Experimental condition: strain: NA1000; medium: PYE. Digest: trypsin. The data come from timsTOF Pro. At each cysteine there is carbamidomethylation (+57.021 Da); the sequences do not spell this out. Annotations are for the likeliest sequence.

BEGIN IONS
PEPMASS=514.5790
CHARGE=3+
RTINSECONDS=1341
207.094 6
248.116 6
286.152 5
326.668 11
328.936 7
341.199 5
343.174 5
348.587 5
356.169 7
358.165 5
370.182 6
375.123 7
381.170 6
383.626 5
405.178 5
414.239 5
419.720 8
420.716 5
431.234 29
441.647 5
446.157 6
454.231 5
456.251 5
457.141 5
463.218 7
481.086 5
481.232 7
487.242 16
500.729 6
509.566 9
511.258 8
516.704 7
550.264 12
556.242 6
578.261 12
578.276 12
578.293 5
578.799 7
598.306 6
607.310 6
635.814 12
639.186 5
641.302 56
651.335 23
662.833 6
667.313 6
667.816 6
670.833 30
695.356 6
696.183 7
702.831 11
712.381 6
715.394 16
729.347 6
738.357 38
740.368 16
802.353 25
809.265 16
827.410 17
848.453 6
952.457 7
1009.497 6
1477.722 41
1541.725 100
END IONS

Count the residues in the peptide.
A total of 14 residues.

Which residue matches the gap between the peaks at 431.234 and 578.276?
The gap comes to 147.042. The residue that fits is methionine (M) with oxidation, residue mass 147.035.

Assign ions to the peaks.
248.116 is b3-18, 358.165 is y6^2, 431.234 is y4, 556.242 is b10^2, 578.276 is y5, 641.302 is b6, 667.313 is y12^2, 667.816 is y12^2 iso1, 670.833 is y13-64^2, 702.831 is y13^2, 738.357 is y7-64, 740.368 is b7, 802.353 is y7, 827.410 is b8, 952.457 is y9-64, 1541.725 is p

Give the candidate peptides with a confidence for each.
HAGLFDVSHM[Oxidation]GQAR
Probability: 99%
Other contenders: none

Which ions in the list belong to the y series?
y4, y5, y6, y7, y12 and y13.

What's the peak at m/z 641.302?
The signal at m/z 641.302 is annotated b6: the first 6 residues (HAGLFD), charge 1+.